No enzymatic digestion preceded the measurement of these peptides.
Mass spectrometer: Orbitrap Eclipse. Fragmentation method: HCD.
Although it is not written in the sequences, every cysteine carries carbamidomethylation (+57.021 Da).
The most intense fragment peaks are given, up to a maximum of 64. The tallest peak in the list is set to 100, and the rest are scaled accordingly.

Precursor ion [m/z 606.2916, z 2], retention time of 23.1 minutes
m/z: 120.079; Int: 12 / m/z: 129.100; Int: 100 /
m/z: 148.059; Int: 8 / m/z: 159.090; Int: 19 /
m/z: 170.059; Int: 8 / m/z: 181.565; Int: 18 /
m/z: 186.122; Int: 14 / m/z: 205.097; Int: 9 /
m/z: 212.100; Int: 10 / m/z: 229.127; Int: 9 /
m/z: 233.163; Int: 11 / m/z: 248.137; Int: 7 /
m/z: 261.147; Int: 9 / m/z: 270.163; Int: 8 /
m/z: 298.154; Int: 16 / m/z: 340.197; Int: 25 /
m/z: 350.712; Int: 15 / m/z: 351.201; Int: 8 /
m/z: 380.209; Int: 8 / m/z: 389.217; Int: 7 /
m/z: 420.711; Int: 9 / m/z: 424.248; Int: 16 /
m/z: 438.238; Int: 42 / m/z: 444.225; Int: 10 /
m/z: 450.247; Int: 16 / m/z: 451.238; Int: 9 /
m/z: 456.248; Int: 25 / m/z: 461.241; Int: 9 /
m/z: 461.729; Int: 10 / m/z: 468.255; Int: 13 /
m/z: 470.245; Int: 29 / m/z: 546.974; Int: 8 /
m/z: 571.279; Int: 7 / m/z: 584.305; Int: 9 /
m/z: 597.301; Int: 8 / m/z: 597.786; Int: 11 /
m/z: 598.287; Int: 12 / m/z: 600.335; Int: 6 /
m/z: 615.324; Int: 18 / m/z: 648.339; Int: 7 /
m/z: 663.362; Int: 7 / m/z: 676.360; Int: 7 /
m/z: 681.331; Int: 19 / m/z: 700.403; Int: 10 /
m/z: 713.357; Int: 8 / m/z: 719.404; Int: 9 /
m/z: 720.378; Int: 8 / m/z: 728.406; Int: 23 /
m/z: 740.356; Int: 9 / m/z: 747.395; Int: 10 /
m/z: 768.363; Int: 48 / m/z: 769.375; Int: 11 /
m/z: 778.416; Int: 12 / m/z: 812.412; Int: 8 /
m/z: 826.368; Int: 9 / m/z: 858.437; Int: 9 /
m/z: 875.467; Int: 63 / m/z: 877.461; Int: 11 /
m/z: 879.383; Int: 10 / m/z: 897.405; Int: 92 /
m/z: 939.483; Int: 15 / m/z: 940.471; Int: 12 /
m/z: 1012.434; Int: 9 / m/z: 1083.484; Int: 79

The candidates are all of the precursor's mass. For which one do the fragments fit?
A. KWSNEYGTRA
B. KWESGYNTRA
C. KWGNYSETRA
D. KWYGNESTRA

(B)
b and y ions matched: 2 for A, 6 for B, 2 for C and 2 for D.

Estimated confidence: 99%
Peak identities: 159.090 is Imm-W; 229.127 is y2-NH3; 298.154 is b2-NH3; 444.225 is b3; 461.241 is y4; 597.786 is precursor-NH3^2; 598.287 is precursor-NH3^2 13C; 681.331 is y6; 768.363 is y7; 897.405 is y8; 1083.484 is y9